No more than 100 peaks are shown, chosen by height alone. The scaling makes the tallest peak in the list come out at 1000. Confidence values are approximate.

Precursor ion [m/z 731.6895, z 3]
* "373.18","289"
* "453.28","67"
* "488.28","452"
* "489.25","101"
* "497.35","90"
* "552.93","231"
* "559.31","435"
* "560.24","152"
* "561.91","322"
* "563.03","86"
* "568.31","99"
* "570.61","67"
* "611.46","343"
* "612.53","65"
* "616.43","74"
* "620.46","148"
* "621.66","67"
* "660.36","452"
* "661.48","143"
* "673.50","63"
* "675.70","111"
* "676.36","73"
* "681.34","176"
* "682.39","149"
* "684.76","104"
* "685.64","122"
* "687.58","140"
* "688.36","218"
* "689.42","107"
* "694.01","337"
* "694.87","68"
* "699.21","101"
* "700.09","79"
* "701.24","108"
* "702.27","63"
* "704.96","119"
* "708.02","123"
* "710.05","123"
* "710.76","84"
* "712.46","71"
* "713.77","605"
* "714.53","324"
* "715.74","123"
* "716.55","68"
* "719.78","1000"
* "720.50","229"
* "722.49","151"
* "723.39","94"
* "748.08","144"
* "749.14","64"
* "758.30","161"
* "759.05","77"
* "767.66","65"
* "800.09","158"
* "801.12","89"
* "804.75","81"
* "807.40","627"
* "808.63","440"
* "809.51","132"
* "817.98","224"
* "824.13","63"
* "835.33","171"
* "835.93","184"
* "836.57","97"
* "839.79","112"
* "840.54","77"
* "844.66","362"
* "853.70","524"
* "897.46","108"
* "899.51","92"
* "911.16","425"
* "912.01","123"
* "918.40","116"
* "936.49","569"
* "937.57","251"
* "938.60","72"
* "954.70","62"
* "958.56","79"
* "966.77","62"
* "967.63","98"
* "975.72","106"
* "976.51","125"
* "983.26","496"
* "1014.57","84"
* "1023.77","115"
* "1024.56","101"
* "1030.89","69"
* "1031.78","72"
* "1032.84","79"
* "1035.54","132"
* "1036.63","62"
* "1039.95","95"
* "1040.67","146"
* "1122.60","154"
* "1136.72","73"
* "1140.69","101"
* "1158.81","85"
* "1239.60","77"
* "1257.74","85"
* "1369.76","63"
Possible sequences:
* EVGNDAIKETTVEFTADPEK - confident, 99%
Monoisotopic mass: 2192.0485 Da
Error: -0.8 ppm
Bonds covered: 14 of 19
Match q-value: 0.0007
Species: Butyrivibrio fibrisolvens
Neutral mass: 2192.047 Da
Order taken from the database: D5-A6, K8-T10, P18-K20
Fragment annotation:
373.18: y3
488.28: y4
489.25: y4 iso1
559.31: y5
560.24: y5 iso1
568.31: b6-H2O
620.46: b12-H2O 2+
660.36: y6
661.48: y6 iso1
681.34: b7-H2O
694.01: b13 2+
748.08: y13 2+
767.66: b14 2+
804.75: y14 2+
807.40: y7
817.98: b15 2+
844.66: b16-H2O 2+
853.70: b16 2+
897.46: y16 2+
911.16: b17 2+
936.49: y8
937.57: y8 iso1
954.70: y17 2+
983.26: y18 2+
1032.84: y19 2+
1035.54: y9
1036.63: y9 iso1
1136.72: y10
1239.60: b12-H2O
1257.74: b12
1369.76: b13-NH3

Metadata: Sample conditions: medium: YCFA medium. Digestion was done with trypsin. Fragmentation was done with CID. MS2 resolution: low (0.5 m/z tolerance).